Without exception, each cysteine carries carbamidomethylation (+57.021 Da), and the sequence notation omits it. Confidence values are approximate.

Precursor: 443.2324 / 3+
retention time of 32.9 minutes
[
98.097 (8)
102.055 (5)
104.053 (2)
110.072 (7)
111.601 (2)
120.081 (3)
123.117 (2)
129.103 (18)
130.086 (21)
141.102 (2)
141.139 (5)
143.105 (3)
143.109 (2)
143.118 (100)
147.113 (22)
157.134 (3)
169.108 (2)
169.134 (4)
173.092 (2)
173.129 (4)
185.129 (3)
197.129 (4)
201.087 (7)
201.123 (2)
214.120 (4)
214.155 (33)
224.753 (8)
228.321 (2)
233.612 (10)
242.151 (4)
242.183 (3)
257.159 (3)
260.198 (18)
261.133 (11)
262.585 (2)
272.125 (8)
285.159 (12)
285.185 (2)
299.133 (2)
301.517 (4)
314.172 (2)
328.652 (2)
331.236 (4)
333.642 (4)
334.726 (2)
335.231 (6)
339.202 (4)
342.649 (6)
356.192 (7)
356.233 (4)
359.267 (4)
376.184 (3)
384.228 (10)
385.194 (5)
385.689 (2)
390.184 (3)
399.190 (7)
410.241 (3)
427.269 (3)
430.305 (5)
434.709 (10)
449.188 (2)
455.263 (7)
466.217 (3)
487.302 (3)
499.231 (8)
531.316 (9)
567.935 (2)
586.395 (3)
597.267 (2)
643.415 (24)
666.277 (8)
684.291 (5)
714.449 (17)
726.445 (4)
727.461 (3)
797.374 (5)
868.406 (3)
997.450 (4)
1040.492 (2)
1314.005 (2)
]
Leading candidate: HRDGMSLAEALK
Confidence: almost certain
Precursor error: +3.0 ppm
Share of listed intensity explained: 35%
Bonds covered: 8 of 11
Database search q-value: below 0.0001
Taxon: Streptomyces peucetius
Observed mass: 1326.675 Da
Annotation: imm. E at 102.055; imm. M at 104.053; imm. H at 110.072; y_1-H2O at 129.103; y_1-NH3 at 130.086; y_1 at 147.113; b_4 2+ at 233.612; y_5-H2O 2+ at 257.159; y_2 at 260.198; internal AEA at 272.125; b_5 2+ at 299.133; internal LAE at 314.172; y_3 at 331.236; b_6-H2O 2+ at 333.642; b_6 2+ at 342.649; b_7-H2O 2+ at 390.184; b_7 2+ at 399.190; b_8 2+ at 434.709; b_4-NH3 at 449.188; b_4 at 466.217; b_9 2+ at 499.231; y_5 at 531.316; b_6-H2O at 666.277; b_6 at 684.291; b_7 at 797.374; b_8 at 868.406; b_9 at 997.450

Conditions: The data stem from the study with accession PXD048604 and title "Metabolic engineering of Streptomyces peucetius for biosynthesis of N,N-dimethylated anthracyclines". In terms of species, the sample is from Streptomyces peucetius subsp. caesius. Enzymatic digestion was performed using trypsin. Instrument = Q Exactive HF; fragmentation = HCD.